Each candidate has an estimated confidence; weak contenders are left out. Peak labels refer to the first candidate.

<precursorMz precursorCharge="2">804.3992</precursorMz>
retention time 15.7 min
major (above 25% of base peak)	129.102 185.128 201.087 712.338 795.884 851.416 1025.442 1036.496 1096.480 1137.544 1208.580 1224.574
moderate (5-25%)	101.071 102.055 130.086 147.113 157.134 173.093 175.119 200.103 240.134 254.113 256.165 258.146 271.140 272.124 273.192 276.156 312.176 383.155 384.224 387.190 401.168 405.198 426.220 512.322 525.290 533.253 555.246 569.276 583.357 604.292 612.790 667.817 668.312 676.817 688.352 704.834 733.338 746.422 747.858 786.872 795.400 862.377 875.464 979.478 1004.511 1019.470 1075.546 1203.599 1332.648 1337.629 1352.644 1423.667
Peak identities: 101.071 is imm. Q, 102.055 is imm. E, 129.102 is y1-H2O, 130.086 is y1-NH3, 147.113 is y1, 157.134 is a2, 185.128 is b2, 200.103 is internal AQ, 256.165 is b3, 258.146 is y2-H2O, 271.140 is internal AAQ, 276.156 is y2, 384.224 is b4, 387.190 is y3-H2O, 405.198 is y3, 512.322 is b5, 533.253 is y4, 583.357 is b6, 604.292 is y5, 612.790 is y10++, 667.817 is y11-H2O++, 668.312 is y11-NH3++, 676.817 is y11++, 712.338 is y12++, 733.338 is y6, 746.422 is b7, 747.858 is y13++, 795.400 is p-H2O++, 795.884 is p-NH3++, 862.377 is y7, 875.464 is b8, 1004.511 is b9, 1025.442 is y8, 1075.546 is b10, 1096.480 is y9, 1203.599 is b11, 1224.574 is y10, 1332.648 is b12, 1352.644 is y11, 1423.667 is y12
Putative peptide: LAAQKAYEEAQEEK
Assignment confidence: 99%
Other candidates: none
Modified residues: none
Elemental formula: C69H110N18O26
Calculated monoisotopic mass: 1606.7839 Da
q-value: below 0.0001
Protein match: Peptidase M60 domain-containing protein (Amuc_1514, B2ULE8)
Location: 96-109
Residues the ladder does not order: none
Looks chimeric with: EAAEATGQYYVNHR, 2+, precursor 804.87. Ions: 175.119 is y1, 201.087 is b2, 272.124 is b3, 312.176 is y2, 401.168 is b4, 426.220 is y3, 525.290 is y4, 688.352 is y5, 851.416 is y6, 979.478 is y7, 1036.496 is y8, 1137.544 is y9, 1208.580 is y10, 1337.629 is y11

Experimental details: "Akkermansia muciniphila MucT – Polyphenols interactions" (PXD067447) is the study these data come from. Taxonomy: Akkermansia muciniphila ATCC BAA-835. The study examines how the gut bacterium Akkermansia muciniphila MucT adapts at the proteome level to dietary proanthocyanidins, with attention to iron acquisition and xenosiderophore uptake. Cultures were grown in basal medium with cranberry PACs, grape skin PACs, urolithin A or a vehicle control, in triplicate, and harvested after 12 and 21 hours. Sample details: strain: MucT (ATCC BAA-835); material: cells; medium: basal medium; treatment: vehicle control; time: 21 h. Cleaved with trypsin. Acquisition details: instrument Orbitrap Exploris 480, fragmentation HCD.